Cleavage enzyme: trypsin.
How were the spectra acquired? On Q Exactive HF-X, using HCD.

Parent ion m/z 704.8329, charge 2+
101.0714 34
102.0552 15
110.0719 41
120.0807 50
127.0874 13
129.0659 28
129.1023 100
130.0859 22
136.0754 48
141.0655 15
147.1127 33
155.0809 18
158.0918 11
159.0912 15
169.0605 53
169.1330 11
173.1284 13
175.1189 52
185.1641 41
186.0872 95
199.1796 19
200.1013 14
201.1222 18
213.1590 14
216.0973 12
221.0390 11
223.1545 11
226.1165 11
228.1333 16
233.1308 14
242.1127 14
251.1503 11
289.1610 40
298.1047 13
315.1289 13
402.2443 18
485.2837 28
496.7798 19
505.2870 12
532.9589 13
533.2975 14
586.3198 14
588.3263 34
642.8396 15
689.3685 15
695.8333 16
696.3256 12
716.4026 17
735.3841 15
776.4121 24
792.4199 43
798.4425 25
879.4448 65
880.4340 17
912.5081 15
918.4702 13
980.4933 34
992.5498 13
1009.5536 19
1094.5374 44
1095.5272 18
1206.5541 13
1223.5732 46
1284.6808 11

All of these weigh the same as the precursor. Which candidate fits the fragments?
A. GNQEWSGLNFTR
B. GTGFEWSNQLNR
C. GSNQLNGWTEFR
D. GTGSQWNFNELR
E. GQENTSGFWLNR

The answer is GQENTSGFWLNR, option E. The counts of b and y ions that match are 2 for A, 4 for B, 1 for C, 2 for D and 12 for E.

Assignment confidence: confident
Peak annotations: 101.07 is Q immonium; 102.06 is E immonium; 120.08 is F immonium; 158.09 is a(2); 159.09 is W immonium; 169.06 is b(2)-NH3; 175.12 is y(1); 186.09 is b(2); 216.10 is internal NT; 228.13 is internal LN; 289.16 is y(2); 298.10 is b(3)-NH3; 315.13 is b(3); 402.24 is y(3); 588.33 is y(4); 695.83 is p-H2O^2; 696.33 is p-NH3^2; 735.38 is y(5); 792.42 is y(6); 879.44 is y(7); 980.49 is y(8); 1094.54 is y(9); 1206.55 is y(10)-NH3; 1223.57 is y(10)